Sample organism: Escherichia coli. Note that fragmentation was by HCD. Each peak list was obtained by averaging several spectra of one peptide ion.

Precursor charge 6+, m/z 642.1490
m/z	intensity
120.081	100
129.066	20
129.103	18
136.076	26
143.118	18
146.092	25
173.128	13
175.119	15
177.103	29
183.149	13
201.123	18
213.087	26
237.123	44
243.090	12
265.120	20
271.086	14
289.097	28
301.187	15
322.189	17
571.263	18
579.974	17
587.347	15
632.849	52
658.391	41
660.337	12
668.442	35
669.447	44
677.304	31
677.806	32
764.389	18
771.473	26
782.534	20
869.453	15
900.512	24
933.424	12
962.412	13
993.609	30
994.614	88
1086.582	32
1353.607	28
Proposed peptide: TYLSGVGFESGGLAAAHAVHNGLTAIPDAHHYYHGEK
Certainty: 0.60
Peaks accounted for:
120.081	100	imm(F)
129.066	20	none
129.103	18	y1-H2O
136.076	26	imm(Y)
143.118	18	none
146.092	25	none
173.128	13	none
175.119	15	none
177.103	29	none
183.149	13	none
201.123	18	none
213.087	26	none
237.123	44	a2
243.090	12	none
265.120	20	b2
271.086	14	none
289.097	28	none
301.187	15	none
322.189	17	none
571.263	18	y9++
579.974	17	none
587.347	15	none
632.849	52	none
658.391	41	none
660.337	12	b7-H2O
668.442	35	none
669.447	44	none
677.304	31	y11++
677.806	32	y11++ isotope
764.389	18	none
771.473	26	none
782.534	20	none
869.453	15	none
900.512	24	none
933.424	12	y7
962.412	13	none
993.609	30	none
994.614	88	none
1086.582	32	none
1353.607	28	y11